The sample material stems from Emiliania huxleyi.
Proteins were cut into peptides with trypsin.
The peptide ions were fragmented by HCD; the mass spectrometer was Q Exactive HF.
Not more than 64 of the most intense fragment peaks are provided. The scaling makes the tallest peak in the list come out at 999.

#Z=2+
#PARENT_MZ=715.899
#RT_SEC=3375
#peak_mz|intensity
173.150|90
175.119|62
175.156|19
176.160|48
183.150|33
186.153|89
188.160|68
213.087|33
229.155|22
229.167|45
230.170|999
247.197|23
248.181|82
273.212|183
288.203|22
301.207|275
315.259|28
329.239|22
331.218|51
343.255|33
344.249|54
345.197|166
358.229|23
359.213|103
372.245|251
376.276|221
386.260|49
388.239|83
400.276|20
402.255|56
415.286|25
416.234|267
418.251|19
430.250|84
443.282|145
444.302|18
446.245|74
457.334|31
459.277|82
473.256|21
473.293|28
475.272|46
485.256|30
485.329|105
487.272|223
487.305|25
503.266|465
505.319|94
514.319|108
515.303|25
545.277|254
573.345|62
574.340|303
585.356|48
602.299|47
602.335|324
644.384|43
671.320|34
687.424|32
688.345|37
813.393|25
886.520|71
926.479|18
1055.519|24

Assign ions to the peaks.
376.28 y1+ +K[TMT6plex], 505.32 y2+ +E, 358.23 y4++ +PI, 886.52 y6+ +GN, 301.21 b1+ +[TMT6plex]-A, 430.25 b2+ +E, 545.28 b3+ +D, 602.30 b4+ +G, 813.39 b6+ +NP, 926.48 b7+ +I, 1055.52 b8+ +E, 487.31 y2-H2O+, 273.21 a1+, 402.26 a2+, 230.17 whole tag

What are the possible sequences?
#1 [TMT6plex]-AEDGNPIEK[TMT6plex]	0.99

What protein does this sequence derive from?
Ferredoxin--nitrite reductase, chloroplastic (EMIHUDRAFT_428968, R1FSH3), residues 135 to 143; number of other genes with the same peptide: 2.

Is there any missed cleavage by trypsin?
None were missed.